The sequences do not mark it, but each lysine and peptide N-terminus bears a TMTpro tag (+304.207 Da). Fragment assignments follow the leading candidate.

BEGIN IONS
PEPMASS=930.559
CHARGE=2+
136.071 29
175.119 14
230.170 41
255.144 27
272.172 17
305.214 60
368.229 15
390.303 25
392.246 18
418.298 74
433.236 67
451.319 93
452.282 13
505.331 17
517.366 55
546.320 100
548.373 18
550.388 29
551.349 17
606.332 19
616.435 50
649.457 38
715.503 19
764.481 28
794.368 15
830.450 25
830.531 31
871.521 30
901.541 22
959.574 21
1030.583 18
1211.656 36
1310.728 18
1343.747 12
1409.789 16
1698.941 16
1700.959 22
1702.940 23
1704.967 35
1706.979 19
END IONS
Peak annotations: 305.214 tag ion; 390.303 a1; 418.298 b1; 451.319 y1; 517.366 b2; 550.388 y2; 606.332 b8²⁺; 616.435 b3; 649.457 y3; 715.503 b4; 764.481 y4; 830.531 b5; 901.541 y5; 959.574 b6; 1030.583 y6; 1211.656 b8; 1310.728 b9; 1343.747 y9; 1409.789 b10
Possible peptides: {"LVVVDEHDVVK": 0.99}
PTMs: only the fixed ones; Elemental formula: C72[13C]14H144N16[15N]4O24; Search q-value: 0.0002; Observed mass: 1859.103 Da

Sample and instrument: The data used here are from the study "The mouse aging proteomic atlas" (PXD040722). Biological source: Mus musculus. Experimental condition: strain: C57BL/6J; genotype: wild type; mixed in run: ages 6, 15, 24 and 30 months. Cleaved with trypsin. The measurements were made on Orbitrap Fusion Lumos.